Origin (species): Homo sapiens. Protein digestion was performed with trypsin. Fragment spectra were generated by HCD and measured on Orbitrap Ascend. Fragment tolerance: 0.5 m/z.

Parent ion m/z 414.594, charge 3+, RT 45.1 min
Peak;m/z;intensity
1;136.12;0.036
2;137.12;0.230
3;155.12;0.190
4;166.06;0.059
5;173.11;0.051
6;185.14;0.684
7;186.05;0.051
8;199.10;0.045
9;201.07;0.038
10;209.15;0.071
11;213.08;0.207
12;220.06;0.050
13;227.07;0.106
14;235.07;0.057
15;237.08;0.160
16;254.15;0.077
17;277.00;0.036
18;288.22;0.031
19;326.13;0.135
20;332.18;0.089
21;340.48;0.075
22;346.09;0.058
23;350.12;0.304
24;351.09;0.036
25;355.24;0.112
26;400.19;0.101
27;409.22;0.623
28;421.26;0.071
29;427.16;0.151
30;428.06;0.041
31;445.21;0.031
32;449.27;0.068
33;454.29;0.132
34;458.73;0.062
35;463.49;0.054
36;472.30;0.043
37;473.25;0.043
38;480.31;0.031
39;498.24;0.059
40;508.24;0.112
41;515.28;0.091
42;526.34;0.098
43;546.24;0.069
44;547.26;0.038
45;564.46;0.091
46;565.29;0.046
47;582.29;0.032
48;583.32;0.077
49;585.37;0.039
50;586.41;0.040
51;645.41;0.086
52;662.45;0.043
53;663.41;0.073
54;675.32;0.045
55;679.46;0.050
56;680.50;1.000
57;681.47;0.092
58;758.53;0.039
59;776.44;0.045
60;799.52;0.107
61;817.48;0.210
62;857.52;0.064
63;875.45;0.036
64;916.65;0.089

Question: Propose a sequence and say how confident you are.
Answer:
#1 LVIVHPEVTVK[Label:13C(6)15N(2)] (0.99)

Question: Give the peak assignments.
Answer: 137.12 -> y1-H2O, 155.12 -> y1, 185.14 -> a2, 213.08 -> b2, 237.08 -> y2-NH3, 254.15 -> y2, 326.13 -> b3, 332.18 -> y6-NH3++ or y6-H2O++, 355.24 -> y3, 400.19 -> y7-H2O++, 409.22 -> y7++, 454.29 -> y4, 458.73 -> y8++, 515.28 -> y9++, 583.32 -> y5, 663.41 -> y6-NH3, 680.50 -> y6, 681.47 -> y6 13C, 817.48 -> y7, 916.65 -> y8

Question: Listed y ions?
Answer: y1, y2, y3, y4, y5, y6, y7, y8 and y9.

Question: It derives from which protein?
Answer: Gem-associated protein 4 (GEMIN4, P57678), residues 552 to 562.

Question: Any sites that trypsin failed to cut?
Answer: The peptide contains none.